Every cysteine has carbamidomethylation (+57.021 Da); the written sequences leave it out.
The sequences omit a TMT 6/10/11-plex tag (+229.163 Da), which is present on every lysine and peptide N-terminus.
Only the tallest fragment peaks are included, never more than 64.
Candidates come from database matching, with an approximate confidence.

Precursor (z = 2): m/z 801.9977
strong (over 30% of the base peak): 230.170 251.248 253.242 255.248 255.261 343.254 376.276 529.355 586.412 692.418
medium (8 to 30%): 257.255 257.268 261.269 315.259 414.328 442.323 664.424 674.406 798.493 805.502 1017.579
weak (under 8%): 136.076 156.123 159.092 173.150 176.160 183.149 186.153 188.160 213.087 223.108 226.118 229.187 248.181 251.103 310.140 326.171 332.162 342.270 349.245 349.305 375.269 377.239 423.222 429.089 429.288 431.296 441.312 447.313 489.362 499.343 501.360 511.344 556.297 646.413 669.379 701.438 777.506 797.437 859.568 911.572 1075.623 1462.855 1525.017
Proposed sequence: LVSYLPDPLK (99%)
Chemical formula: C71[13C]8H129N13[15N]2O19
Mass error: +0.6 ppm
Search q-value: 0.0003
Order taken from the database: none
Matched peaks:
376.276 y1+
489.362 y2+
586.412 y3+
701.438 y4+
798.493 y5+
911.572 y6+
343.254 b1+
442.323 b2+
529.355 b3+
692.418 b4+
805.502 b5+
1017.579 b7+
511.344 b3-H2O+
674.406 b4-H2O+
315.259 a1+
414.328 a2+
501.360 a3+
664.424 a4+
777.506 a5+
213.087 internal PD
223.108 internal SY-CO
251.103 internal SY
310.140 internal PDP
326.171 internal LPD
423.222 internal LPDP
136.076 imm. Y
230.170 cleaved tag

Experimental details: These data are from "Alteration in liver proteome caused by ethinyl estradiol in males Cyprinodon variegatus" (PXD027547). The biological source of the sample is Cyprinodon variegatus. Sample details: run type: fraction series; material: liver; sex: male; TMT mix: 5 ethinyl estradiol 100 ng/L pools and 5 solvent control (DMSO) pools; time: 7 days exposure. Peptides were generated by digestion with trypsin. The spectra were recorded on LTQ Orbitrap Elite.